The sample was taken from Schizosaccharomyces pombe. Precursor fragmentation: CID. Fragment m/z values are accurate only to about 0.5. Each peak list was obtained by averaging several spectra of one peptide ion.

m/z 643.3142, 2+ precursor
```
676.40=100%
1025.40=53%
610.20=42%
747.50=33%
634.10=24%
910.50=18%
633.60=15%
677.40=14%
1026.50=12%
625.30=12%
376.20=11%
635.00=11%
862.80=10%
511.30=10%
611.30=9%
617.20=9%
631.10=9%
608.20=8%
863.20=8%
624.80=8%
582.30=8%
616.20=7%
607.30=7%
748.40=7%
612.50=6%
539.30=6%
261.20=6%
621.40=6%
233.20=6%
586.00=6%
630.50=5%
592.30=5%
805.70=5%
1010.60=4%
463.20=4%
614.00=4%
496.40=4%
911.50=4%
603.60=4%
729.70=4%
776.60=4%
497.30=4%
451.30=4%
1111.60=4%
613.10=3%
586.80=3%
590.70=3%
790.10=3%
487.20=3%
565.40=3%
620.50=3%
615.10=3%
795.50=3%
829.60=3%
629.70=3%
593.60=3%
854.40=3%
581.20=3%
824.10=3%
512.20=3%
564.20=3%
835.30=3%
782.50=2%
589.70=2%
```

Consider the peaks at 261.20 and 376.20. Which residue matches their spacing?
Difference 115.00, in line with aspartate (D) (residue mass 115.03).

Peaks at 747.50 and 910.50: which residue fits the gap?
Taking the difference yields 163.00, in agreement with tyrosine (Y), residue mass 163.06.

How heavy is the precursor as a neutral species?
1284.614 Da; that is (m/z − 1.00728) times 2.

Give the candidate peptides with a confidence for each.
LFDYAPQFER
Conf.: 99%

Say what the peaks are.
451.30 = y3 | 676.40 = y5 | 747.50 = y6 | 910.50 = y7 | 1025.40 = y8 | 261.20 = b2 | 376.20 = b3 | 539.30 = b4 | 610.20 = b5 | 835.30 = b7 | 1111.60 = b9 | 592.30 = b5-H2O | 233.20 = a2 | 511.30 = a4 | 582.30 = a5 | 634.10 = precursor-H2O^2 | 611.30 = b5 M+1 | 677.40 = y5 M+1 | 748.40 = y6 M+1 | 911.50 = y7 M+1 | 1026.50 = y8 M+1

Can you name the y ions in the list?
y3, y5, y6, y7 and y8.

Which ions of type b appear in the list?
b2, b3, b4, b5, b7 and b9.

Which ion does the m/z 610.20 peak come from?
The peak at m/z 610.20 belongs to b5, i.e. the first 5 residues (LFDYA), charge 1+.